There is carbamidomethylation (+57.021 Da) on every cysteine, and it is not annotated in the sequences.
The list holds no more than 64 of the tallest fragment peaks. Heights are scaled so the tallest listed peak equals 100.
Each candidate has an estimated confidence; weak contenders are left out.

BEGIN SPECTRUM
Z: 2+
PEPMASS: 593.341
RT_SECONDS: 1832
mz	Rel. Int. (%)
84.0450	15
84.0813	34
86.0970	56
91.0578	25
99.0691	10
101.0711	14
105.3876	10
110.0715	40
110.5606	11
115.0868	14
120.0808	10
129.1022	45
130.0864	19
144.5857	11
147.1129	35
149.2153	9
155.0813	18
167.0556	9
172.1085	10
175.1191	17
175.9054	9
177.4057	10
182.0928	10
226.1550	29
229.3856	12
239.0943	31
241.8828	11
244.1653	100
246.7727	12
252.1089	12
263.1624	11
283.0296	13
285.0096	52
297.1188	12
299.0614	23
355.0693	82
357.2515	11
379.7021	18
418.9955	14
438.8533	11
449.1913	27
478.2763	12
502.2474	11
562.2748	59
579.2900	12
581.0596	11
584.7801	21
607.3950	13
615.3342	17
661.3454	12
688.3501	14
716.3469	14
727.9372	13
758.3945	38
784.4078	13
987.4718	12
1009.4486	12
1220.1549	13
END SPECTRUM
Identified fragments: 147.1129 [y1 +K] | 244.1653 [y2 +P] | 357.2515 [y3 +L] | 607.3950 [y5 +HI] | 579.2900 [b5] | 716.3469 [b6 +H] | 129.1022 [y1-H2O] | 130.0864 [y1-NH3] | 226.1550 [y2-H2O] | 688.3501 [a6] | 478.2763 [internal NHIL] | 84.0813 [imm K-NH3] | 86.0970 [imm L/I] | 110.0715 [imm H]
Ranking:
1. VDIHNHILPK, probability 0.99
Elemental formula: C54H88N16O14
Monoisotopic mass: 1184.6666 Da
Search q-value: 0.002
Protein match: 2-amino-3-carboxymuconate-6-semialdehyde decarboxylase (ACMSD, A0A671VSR5)
Location: 3-12
Species: Sparus aurata
Stretches of unproven order: V1-N5
Likely interfering peptide: QADNPVLNCR, 2+, precursor 593.78. Ions: 175.1191 [y1] | 449.1913 [y3] | 562.2748 [y4] | 661.3454 [y5] | 758.3945 [y6] | 987.4718 [y8]

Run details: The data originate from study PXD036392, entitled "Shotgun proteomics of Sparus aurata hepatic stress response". Sample source (organism): Sparus aurata. Sample details: material: liver; trial: hypoxia; time: 48 h. Protein cleavage by trypsin. Acquired on Q Exactive.